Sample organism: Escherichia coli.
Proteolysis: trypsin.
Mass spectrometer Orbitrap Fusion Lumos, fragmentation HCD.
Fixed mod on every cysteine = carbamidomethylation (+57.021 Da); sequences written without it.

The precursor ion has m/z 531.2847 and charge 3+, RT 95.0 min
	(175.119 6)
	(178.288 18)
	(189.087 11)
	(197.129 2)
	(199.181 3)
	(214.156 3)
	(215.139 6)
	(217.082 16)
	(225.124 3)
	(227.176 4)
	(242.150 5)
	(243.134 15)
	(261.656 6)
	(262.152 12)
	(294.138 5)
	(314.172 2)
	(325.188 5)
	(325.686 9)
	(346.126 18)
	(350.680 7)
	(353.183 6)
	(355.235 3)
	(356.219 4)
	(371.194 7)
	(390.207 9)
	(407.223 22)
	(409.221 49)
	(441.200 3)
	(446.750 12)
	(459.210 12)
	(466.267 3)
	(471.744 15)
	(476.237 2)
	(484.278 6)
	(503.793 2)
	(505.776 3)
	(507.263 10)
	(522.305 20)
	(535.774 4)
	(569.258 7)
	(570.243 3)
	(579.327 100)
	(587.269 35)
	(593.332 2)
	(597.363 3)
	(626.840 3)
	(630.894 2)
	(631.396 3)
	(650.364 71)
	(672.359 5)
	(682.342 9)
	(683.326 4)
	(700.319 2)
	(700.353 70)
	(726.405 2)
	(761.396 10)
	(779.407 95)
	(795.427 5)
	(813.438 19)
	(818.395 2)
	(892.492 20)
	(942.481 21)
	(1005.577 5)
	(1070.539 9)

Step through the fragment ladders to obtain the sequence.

Precursor (3+) at m/z 531.2847: neutral mass 1590.832 Da.

y-ion ladder, read starting at the C-terminus, from H2O plus a proton (19.018):
y1 175.119: +156.101 = R
y2 262.152: +87.033 = S
y3 409.221: +147.069 = F
y4 522.305: +113.084 = L/I
y5 579.327: +57.022 = G
y6 650.364: +71.037 = A
y7 779.407: +129.043 = E
y8 892.492: +113.085 = L/I
y9 1005.577: +113.085 = L/I
From the final y ion to the full peptide (MH+): 586.26 = unidentified residues

From the N-terminus, the b series, with one proton (1.007) as its origin:
b2 217.082: +216.075 = a gap consistent with D + T, or E + S
b3 346.126: +129.044 = E
b4 459.210: +113.084 = L/I
b5 587.269: +128.059 = Q
b6 700.353: +113.084 = L/I
b7 813.438: +113.085 = L/I
b8 942.481: +129.043 = E
b? 1070.539: +128.058 = a gap consistent with Q, or A + G

These singly charged ions give only part of the sequence: {216.075}ELQLLEAGLFSR. Each L may be isoleucine.

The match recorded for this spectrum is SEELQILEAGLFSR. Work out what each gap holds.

SE weighs 216.075, for the gap of 216.075.
Calculated mass 1590.825 Da; observed 1590.832 Da.

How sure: high
Fragment matches: 579.327 y5; 779.407 y7; 650.364 y6; 700.353 b6; 409.221 y3; 587.269 b5; 942.481 b8; 892.492 y8; 522.305 y4; 813.438 b7; 346.126 b3; 217.082 b2; 243.134 int(EL); 446.750 y8^2; 262.152 y2; 459.210 b4; 189.087 a2; 761.396 y7-18; 390.207 y7^2; 325.686 y6^2; 1070.539 b10; 682.342 b6-18; 371.194 int(ELQ); 569.258 b5-18; 484.278 int(ELQI); 353.183 int(ELQ-18); 175.119 y1; 261.656 y4^2; 215.139 int(EL-28); 242.150 int(LQ); 795.427 b7-18; 672.359 a6; 1005.577 y9; 356.219 int(ILE); 227.176 int(IL); 683.326 b6-17; 441.200 b4-18; 225.124 int(EL-18); 355.235 int(LQI); 199.181 int(IL-28); 570.243 b5-17; 214.156 int(LQ-28); 314.172 int(LEA)